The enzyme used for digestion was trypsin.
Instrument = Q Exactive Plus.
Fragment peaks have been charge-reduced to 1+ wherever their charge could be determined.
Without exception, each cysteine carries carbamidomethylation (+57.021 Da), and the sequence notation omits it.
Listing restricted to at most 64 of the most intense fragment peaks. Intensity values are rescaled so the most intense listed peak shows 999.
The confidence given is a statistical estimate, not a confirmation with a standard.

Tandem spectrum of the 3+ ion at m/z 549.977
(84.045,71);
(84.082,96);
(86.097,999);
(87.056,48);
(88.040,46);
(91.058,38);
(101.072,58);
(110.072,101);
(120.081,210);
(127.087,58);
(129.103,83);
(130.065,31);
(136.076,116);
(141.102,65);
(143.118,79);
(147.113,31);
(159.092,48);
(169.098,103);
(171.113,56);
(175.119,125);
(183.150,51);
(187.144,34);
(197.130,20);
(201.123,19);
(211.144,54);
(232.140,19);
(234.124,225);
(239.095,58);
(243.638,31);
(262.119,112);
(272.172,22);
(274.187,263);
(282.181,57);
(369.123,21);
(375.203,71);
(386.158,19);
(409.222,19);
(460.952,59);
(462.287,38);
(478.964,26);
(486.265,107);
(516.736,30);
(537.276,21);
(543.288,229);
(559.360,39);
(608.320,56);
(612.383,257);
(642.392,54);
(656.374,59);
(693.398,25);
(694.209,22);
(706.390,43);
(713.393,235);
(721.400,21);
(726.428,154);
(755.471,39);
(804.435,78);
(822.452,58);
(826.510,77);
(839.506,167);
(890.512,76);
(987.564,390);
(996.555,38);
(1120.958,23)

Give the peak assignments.
y(1) 175.119
y(2) 274.187
y(4) 486.265
y(4) 2+ 243.638
y(5) 543.288
y(6) 656.374
y(7) 713.393
b(4) 409.222
b(5) 537.276
b(6) 608.320
b(7) 721.400
b(8) 822.452
b(8)-H2O 804.435
LG-CO internal 143.118
LG internal 171.113
Imm-Q-NH3 84.045
Imm-L/I 86.097
Imm-D 88.040
Imm-Q 101.072
Imm-H 110.072

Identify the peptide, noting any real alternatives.
SALHQALTLGLGPDVR
ID confidence: 0.99